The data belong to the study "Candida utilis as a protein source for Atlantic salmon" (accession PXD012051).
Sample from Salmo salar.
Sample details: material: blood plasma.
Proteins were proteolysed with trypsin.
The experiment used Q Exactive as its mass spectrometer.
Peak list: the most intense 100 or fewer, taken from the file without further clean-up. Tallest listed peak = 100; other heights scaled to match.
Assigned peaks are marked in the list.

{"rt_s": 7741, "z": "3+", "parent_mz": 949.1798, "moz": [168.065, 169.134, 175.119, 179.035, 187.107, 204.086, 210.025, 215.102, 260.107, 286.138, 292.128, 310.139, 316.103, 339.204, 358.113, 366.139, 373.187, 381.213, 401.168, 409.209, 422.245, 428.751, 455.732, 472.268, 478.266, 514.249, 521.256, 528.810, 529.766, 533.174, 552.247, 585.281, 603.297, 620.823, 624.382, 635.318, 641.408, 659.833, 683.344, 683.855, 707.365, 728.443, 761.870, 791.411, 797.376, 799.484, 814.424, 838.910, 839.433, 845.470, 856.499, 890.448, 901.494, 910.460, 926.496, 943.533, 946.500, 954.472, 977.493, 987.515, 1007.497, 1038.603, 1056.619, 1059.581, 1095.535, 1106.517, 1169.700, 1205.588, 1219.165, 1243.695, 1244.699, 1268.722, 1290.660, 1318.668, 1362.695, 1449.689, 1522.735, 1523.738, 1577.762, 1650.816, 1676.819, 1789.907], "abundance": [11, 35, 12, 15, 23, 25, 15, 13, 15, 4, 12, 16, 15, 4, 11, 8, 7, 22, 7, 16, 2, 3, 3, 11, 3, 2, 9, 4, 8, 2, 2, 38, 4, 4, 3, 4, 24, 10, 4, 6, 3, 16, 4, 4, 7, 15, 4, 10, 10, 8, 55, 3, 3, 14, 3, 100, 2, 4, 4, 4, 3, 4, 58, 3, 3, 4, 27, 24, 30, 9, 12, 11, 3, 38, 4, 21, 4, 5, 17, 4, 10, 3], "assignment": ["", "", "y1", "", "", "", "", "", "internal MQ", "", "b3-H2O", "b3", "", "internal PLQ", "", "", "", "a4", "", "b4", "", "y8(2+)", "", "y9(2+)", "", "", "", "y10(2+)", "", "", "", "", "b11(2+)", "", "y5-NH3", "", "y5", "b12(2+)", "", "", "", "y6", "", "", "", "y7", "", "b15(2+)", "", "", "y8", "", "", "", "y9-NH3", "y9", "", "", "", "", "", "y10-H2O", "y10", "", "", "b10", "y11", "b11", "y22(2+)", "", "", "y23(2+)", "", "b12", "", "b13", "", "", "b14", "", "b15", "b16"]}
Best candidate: (-17.03)-QTPVPEEGREVLMQVILSGASPLQKR
Probability correct: 50%
Competing matches: (-17.03)-QTPVPEEGREVLMQVLLSGASPLQKR, 50%
Leucine and isoleucine cannot be told apart here.
Neutral mass: 2844.518 Da